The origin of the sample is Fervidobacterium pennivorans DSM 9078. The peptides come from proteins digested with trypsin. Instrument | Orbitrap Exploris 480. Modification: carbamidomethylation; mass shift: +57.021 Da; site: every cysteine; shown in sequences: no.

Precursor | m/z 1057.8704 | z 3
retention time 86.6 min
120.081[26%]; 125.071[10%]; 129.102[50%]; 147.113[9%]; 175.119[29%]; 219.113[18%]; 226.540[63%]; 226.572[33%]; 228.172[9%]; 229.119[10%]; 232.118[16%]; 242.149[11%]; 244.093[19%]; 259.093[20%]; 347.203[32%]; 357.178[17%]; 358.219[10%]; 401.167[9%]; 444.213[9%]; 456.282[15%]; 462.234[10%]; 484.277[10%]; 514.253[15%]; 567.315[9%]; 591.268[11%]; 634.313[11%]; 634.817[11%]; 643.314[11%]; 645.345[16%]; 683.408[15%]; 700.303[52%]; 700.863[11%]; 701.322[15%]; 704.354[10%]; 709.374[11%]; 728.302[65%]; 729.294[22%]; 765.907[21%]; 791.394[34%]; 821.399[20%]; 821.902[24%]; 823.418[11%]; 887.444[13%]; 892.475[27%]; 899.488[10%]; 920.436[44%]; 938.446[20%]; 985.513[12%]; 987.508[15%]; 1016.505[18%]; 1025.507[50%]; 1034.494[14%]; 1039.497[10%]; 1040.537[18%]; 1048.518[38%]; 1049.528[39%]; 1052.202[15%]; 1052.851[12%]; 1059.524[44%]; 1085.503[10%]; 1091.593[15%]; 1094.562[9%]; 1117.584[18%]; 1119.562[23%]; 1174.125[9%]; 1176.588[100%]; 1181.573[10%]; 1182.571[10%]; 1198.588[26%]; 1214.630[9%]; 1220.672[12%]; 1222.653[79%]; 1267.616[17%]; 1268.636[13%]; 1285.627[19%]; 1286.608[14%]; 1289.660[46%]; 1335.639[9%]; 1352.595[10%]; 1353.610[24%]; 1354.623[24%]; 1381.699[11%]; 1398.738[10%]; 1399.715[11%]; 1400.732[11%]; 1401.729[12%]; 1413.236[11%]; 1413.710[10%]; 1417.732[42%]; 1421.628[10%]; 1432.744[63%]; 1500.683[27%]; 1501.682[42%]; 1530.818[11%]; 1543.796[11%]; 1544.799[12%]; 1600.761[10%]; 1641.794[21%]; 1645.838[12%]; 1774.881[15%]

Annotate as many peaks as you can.
175.119 y1+ +R; 347.203 y3+ +TA; 462.234 y4+ +D; 591.268 y5+ +E; 704.354 y6+ +I; 791.394 y7+ +S; 920.436 y8+ +E; 1048.518 y9+ +K; 1119.562 y10+ +A; 1176.588 y11+ +G; 1289.660 y12+ +L; 645.345 y12++; 1417.732 y13+ +Q; 709.374 y13++; 1530.818 y14+ +I; 765.907 y14++; 1645.838 y15+ +D; 823.418 y15++; 887.444 y16++ +Q; 987.508 y18++ +SI; 1117.584 y20++ +FL; 1174.125 y21++ +I; 1222.653 y22++ +P; 219.113 b2+ +FA; 728.302 b7+; 938.446 b9+ +PI; 1085.503 b10+ +F; 1198.588 b11+ +L; 1285.627 b12+ +S; 643.314 b12++; 1641.794 b15+ +IQD; 821.399 b15++; 444.213 y4-H2O+; 1399.715 y13-H2O+; 700.863 y13-NH3++; 1267.616 b12-H2O+; 634.313 b12-H2O++; 700.303 a7+; 1052.202 precursor-NH3+++; 229.119 DI internal; 242.149 IQ internal; 244.093 QD internal; 259.093 EE internal; 357.178 IQD internal; 120.081 imm(F); 634.817 b12-H2O++ iso1; 821.902 b15++ iso1; 1049.528 y9+ iso1

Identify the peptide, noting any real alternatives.
FAEEGGHPIFLSIQDIQLGAKESIEDTAR - very strong, 99%

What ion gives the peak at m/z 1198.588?
m/z 1198.588 represents b11+, namely the first 11 residues (FAEEGGHPIFL), charge 1+.

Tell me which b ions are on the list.
b2, b7, b9, b10, b11, b12 and b15.

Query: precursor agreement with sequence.
From the calculated m/z, 1057.8701, an error of +0.3 ppm follows.